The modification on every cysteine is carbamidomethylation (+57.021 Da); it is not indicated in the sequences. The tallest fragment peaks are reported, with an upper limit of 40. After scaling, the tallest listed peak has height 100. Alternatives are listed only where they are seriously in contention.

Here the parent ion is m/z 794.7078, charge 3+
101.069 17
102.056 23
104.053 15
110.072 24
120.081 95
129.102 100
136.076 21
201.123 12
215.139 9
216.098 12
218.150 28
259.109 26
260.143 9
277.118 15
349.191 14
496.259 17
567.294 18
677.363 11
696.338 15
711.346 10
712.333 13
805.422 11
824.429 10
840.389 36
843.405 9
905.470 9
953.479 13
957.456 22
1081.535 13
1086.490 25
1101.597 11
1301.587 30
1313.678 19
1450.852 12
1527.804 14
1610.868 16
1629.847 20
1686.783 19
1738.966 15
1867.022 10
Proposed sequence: (ac)-SFSGKYQLQSQENFEAFMKA - very high
PTMs: acetylation on the N-terminus
Elemental formula: C107H156N26O34S
Error: +0.7 ppm
Share of listed intensity explained: 61%
Cleavages seen: 13 of 19
Measured neutral mass: 2381.102 Da
Order taken from the database: S1-F2, S3-Y6, S10-Q11, K19-A20
Peaks accounted for:
* 120.081 = F immonium
* 840.389 = b7
* 1301.587 = y11
* 218.150 = y2
* 259.109 = b2-H2O
* 1086.490 = y9
* 102.056 = a1
* 957.456 = y8
* 136.076 = Y immonium
* 1686.783 = b14
* 567.294 = y5
* 496.259 = y4
* 104.053 = M immonium
* 277.118 = b2
* 696.338 = y6
* 349.191 = y3
* 712.333 = b6
* 953.479 = b8
* 1081.535 = b9
* 216.098 = int QS
* 201.123 = y2-NH3
* 843.405 = y7
* 260.143 = int MK

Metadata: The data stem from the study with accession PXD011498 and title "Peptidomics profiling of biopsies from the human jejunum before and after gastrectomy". Origin (species): Homo sapiens. Sample details: material: jejunum biopsy tissue; extract: peptides, guanidine HCl homogenate, acetonitrile precipitation, HLB solid phase extraction, reduced and alkylated. The spectra come from peptides that were not subjected to protease digestion. Instrument = Q Exactive.